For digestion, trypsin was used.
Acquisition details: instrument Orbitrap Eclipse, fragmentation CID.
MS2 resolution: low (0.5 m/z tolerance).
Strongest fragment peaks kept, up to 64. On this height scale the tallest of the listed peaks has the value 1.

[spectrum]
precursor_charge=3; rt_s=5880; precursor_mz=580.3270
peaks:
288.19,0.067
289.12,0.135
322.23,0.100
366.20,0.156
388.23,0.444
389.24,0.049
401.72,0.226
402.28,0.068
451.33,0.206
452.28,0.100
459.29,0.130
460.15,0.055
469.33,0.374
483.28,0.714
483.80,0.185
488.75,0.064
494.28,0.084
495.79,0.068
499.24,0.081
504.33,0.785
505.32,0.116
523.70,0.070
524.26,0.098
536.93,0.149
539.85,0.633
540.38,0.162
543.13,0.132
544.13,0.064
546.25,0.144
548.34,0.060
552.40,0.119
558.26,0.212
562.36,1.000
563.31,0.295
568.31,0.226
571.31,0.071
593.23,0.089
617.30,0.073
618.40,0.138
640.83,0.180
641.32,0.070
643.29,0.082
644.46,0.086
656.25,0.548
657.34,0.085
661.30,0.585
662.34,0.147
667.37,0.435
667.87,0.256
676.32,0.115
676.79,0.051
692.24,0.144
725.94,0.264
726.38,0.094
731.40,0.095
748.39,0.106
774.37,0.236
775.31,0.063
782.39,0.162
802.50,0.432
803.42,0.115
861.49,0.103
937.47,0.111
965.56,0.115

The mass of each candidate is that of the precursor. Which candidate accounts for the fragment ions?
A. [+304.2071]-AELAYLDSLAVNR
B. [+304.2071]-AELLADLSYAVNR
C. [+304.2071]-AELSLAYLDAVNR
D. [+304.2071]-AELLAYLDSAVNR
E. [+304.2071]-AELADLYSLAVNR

The answer is [+304.2071]-AELLAYLDSAVNR, option D. Matched fragment ions of the b and y series: 7 for A, 10 for B, 5 for C, 14 for D and 5 for E.

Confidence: 99%
Matched peaks:
289.12,y2+
388.23,y3+
389.24,y3+ isotope
459.29,y4+
460.15,y4+ isotope
469.33,y8++
483.28,b6++
495.79,y9-H2O++
539.85,b7++
546.25,y5+
618.40,b3+
640.83,b9++
661.30,y6+
662.34,y6+ isotope
667.37,b10-H2O++
676.32,b10++
725.94,b11++
731.40,b4+
774.37,y7+
775.31,y7+ isotope
802.50,b5+
803.42,b5+ isotope
937.47,y8+
965.56,b6+